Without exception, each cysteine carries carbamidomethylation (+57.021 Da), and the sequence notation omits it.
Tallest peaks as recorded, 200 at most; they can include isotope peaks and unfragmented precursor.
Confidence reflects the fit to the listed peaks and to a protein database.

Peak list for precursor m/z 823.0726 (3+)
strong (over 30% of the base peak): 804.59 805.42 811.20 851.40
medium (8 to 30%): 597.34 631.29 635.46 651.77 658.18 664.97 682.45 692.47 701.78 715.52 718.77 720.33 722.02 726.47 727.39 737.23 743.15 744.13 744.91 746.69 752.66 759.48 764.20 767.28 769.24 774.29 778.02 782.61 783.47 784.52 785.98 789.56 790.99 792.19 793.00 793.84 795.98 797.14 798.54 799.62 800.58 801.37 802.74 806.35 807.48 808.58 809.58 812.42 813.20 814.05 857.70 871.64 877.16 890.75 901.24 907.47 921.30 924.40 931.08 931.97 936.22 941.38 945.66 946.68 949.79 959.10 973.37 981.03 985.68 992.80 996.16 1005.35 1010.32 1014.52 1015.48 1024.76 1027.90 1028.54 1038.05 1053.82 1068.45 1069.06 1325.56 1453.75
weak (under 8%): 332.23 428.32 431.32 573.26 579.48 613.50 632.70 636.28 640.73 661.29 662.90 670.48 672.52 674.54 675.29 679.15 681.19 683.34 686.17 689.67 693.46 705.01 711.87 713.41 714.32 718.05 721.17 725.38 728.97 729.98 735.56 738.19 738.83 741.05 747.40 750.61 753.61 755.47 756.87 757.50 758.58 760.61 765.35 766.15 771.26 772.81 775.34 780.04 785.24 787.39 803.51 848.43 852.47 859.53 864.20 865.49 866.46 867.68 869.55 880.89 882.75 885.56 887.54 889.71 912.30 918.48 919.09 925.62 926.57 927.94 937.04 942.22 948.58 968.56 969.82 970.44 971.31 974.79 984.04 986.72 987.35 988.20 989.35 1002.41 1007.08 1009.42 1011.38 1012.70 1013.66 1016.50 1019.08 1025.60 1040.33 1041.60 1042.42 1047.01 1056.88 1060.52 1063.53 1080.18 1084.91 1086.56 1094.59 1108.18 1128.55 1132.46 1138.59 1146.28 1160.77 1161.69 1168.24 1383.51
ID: GEILAIENTSPAEGAYSEGFVNAK, high, 99%
Modified residues: none
Theoretical neutral mass: 2466.1914 Da
Share of listed intensity explained: 17%
Cleavages seen: 12 of 23
Source protein: Rieske domain-containing protein (KP509_16G079700, A0A8T2T092)
Precursor neutral mass: 2466.196 Da
Order not fixed by the main ion series: G1-L4, N8-T9, P11-A15, S17-E18, N22-K24
Ions assigned: [(851.40, "y8"), (1014.52, "y9"), (936.22, "y18(2+)"), (764.20, "y15(2+) or y7"), (720.33, "y14(2+)"), (635.46, "y6"), (727.39, "b15(2+)"), (992.80, "y19(2+)"), (1015.48, "y9 iso1"), (597.34, "b6"), (1027.90, "y20(2+)"), (726.47, "b7"), (1028.54, "b10"), (941.38, "b9"), (1453.75, "b15"), (871.64, "y17(2+)"), (945.66, "b19(2+)"), (1068.45, "b21(2+) or y10-NH3"), (1325.56, "b13 or y13-NH3"), (942.22, "b9 iso1"), (332.23, "y3"), (431.32, "y4")]

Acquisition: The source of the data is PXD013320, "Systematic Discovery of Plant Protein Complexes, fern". The biological source of the sample is Ceratopteris richardii. Conditions of this sample: run type: fraction series; material: frond extract; extract: native extract, size exclusion chromatography. Peptides were produced with trypsin as the protease. The peptides were measured on Orbitrap Fusion. The fragment scans are low resolution (about ±0.5 m/z).